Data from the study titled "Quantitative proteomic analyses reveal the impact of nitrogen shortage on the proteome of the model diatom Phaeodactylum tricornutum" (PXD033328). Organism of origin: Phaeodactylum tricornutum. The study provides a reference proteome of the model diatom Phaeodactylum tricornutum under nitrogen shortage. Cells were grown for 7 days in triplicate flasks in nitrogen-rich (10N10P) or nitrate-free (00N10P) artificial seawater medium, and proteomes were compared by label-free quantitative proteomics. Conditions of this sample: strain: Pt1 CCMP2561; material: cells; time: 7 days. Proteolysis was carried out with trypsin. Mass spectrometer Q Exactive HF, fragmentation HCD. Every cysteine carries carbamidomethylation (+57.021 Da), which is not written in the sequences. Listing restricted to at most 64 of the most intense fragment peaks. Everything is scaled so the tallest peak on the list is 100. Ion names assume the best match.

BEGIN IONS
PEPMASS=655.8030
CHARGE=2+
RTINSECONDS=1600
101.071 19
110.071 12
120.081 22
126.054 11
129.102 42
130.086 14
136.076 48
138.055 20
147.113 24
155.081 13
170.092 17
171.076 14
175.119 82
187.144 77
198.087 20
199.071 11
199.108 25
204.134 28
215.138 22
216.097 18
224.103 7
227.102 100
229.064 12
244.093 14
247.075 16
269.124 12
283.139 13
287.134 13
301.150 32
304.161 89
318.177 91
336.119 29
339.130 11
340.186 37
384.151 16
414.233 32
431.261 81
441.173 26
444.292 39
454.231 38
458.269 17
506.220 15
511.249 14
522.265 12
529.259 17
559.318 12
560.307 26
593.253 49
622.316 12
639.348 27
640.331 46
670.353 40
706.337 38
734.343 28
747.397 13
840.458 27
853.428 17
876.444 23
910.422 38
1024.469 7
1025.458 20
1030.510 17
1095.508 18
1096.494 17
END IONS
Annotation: y1 (175.119) | y2 (304.161) | y4 (506.220) | y5 (593.253) | y6 (706.337) | y8 (910.422) | y9 (1024.469) | y10 (1095.508) | b2 (216.097) | b3 (287.134) | b2-H2O (198.087) | b2-NH3 (199.071) | b3-H2O (269.124) | b4-NH3 (384.151) | b5-NH3 (441.173) | a1 (101.071) | imm(F) (120.081)
Rank 1: QSANGFLSSDER
ID confidence: 0.99
Mass error: +1.2 ppm | Intensity explained: 27% | Backbone bonds with an ion: 8 of 11 | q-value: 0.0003 | Organism: Phaeodactylum tricornutum | Measured neutral mass: 1309.591 Da | Order taken from the database: Q1-S2, G5-F6, S9-D10